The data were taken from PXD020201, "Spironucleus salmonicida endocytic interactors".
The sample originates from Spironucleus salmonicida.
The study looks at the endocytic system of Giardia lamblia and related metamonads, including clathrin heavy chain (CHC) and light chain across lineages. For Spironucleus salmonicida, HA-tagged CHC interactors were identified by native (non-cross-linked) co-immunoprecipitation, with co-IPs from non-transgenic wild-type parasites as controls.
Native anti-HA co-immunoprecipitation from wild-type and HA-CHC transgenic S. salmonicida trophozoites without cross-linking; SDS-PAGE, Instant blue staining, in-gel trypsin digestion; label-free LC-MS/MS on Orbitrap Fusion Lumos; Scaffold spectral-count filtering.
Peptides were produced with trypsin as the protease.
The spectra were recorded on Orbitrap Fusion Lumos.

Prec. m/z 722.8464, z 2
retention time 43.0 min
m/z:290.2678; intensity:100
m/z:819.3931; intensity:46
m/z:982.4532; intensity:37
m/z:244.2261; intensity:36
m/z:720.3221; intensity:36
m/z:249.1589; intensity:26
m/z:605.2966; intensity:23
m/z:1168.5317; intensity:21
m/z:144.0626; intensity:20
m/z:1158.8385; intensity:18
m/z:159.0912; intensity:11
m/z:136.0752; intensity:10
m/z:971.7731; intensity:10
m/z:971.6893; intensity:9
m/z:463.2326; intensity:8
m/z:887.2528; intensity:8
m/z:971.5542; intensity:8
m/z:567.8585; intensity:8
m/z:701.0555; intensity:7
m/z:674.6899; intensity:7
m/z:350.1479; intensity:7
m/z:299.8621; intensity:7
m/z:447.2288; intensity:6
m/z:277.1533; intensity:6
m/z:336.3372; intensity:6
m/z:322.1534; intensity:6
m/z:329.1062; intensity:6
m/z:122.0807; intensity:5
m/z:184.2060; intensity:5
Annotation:
* 447.2288 = y4
* 605.2966 = y6 +SA
* 720.3221 = y7 +D
* 819.3931 = y8 +V
* 982.4532 = y9 +Y
* 1168.5317 = y10 +W
* 277.1533 = b2 +YL
* 463.2326 = b3 +W
* 249.1589 = a2
* 322.1534 = int. WY-CO
* 350.1479 = int. WY
* 136.0752 = Y immonium
* 159.0912 = W immonium
Call: YLWYVDSAGSQR (confidence 99%)
Mods: none
Chemical formula: C66H93N17O20
Mass error: -0.0 ppm
Cleavages seen: 6 of 11
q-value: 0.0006
Organism: Spironucleus salmonicida
Residues the ladder does not order: Y1-L2, S7-A8, G9-R12